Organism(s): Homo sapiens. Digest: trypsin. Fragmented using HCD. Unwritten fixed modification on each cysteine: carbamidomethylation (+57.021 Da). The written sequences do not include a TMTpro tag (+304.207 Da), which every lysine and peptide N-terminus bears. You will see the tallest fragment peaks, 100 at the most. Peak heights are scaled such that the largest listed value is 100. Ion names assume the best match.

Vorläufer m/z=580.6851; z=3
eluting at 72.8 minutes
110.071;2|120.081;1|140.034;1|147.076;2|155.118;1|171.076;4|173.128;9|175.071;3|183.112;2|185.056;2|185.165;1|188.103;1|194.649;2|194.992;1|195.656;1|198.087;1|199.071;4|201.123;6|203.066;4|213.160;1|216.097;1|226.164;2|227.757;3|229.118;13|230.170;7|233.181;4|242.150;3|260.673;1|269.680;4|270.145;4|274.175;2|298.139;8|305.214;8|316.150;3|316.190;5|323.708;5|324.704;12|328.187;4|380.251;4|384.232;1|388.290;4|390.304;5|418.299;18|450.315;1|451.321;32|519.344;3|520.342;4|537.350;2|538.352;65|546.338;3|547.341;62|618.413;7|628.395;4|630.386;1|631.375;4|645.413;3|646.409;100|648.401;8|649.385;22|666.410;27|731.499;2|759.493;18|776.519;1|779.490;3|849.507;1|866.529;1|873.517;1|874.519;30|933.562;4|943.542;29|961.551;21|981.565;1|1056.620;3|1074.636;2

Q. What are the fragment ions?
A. 173.128 = internal-SL-CO; 175.071 = internal-DS-CO; 183.112 = internal-SL-H2O; 185.056 = internal-DS-H2O; 185.165 = internal-VL-CO; 188.103 = internal-QS-CO; 198.087 = internal-QS-H2O; 201.123 = internal-SL; 203.066 = internal-DS; 213.160 = internal-VL; 216.097 = internal-QS; 226.164 = y(1)(2+); 229.118 = internal-EV; 242.150 = internal-LQ; 260.673 = y(2)-H2O(2+); 269.680 = y(2)(2+); 298.139 = internal-LDS-H2O; 305.214 = whole tag; 316.150 = internal-LDS; 324.704 = y(3)-H2O(2+); 328.187 = internal-VLD; 390.304 = a(1); 418.299 = b(1); 451.321 = y(1); 519.344 = a(2); 520.342 = y(2)-H2O; 538.352 = y(2); 547.341 = b(2); 618.413 = a(3); 628.395 = b(3)-H2O; 646.409 = b(3); 648.401 = y(3)-H2O; 649.385 = y(3)-NH3; 666.410 = y(3); 731.499 = a(4); 759.493 = b(4); 779.490 = y(4); 849.507 = y(5)-NH3; 866.529 = y(5); 874.519 = b(5); 933.562 = a(6); 943.542 = b(6)-H2O; 961.551 = b(6); 1056.620 = b(7)-H2O; 1074.636 = b(7)

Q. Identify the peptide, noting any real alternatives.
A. IEVLDSLQSK
Match confidence: high, 99%

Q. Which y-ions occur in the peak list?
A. y1, y2, y3, y4 and y5.